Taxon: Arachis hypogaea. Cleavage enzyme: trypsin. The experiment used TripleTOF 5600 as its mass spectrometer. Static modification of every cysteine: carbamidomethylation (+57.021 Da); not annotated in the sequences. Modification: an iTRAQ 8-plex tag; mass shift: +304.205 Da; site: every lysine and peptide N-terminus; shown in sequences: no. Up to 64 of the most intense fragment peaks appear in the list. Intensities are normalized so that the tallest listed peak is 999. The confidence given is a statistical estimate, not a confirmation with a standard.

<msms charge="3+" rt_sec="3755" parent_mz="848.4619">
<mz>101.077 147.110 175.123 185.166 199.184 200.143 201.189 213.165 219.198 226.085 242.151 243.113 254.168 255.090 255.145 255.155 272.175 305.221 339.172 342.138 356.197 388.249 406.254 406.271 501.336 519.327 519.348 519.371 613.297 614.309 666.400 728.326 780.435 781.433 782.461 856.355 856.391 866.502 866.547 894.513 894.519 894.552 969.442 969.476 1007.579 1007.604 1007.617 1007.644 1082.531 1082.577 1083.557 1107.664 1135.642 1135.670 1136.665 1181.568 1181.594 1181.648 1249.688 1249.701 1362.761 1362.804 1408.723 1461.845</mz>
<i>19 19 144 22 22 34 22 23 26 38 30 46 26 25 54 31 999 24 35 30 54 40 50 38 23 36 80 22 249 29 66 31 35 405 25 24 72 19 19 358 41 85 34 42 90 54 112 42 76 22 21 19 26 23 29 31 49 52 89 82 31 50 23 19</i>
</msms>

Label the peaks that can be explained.
242.151 int(LQ), 255.145 y2-NH3, 272.175 y2, 406.254 b1, 501.336 b2-H2O, 519.348 b2, 613.297 y5, 666.400 b3, 728.326 y6, 781.433 b4, 856.391 y7, 894.519 b5, 969.476 y8, 1007.604 b6, 1082.531 y9, 1107.664 a7, 1135.670 b7, 1136.665 b7 13C, 1181.594 y10, 1249.701 b8, 1362.804 b9, 1408.723 y12, 1461.845 b10

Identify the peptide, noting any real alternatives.
TLFDLLQNIVLIQDPEDPR
Conf.: near certain, 99%
Other contenders: none

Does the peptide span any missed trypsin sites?
No missed sites.

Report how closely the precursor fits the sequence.
theoretical_mz=848.4723; error=-12.2 ppm.

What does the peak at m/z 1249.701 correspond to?
m/z 1249.701 is identified as b8, representing the first 8 residues (TLFDLLQN), charge 1+.

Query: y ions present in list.
y2, y5, y6, y7, y8, y9, y10 and y12.